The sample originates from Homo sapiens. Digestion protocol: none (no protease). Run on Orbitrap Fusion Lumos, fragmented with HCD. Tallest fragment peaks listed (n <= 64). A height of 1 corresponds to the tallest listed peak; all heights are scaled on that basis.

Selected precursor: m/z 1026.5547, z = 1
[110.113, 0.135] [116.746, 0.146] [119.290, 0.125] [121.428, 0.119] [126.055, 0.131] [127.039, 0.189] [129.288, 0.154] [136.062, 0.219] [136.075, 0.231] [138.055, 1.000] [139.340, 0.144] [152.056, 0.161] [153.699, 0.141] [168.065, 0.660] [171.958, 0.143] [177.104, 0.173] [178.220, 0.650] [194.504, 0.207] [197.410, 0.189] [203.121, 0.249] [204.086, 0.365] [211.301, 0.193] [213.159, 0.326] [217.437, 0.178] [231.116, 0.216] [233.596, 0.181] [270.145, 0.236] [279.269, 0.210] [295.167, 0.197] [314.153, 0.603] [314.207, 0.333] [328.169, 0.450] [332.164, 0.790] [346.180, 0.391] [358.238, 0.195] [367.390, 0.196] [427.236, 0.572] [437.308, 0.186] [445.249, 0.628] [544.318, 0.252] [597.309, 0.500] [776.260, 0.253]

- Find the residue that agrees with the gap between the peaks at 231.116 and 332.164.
  The distance between the peaks is 101.048, which fits the residue mass of threonine (T), 101.048.

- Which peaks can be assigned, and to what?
  - y2 +YL, 295.17
- b2 +VM, 231.12
- b3 +T, 332.16
- b4 +L, 445.25
- b5 +V, 544.32
- b4-H2O, 427.24
- a2, 203.12
- internal TLV, 314.21
- internal MTL-H2O, 328.17
- internal MTL, 346.18
- immonium Y, 136.08

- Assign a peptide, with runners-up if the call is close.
  VMTLVSTYL
Reliability: 98%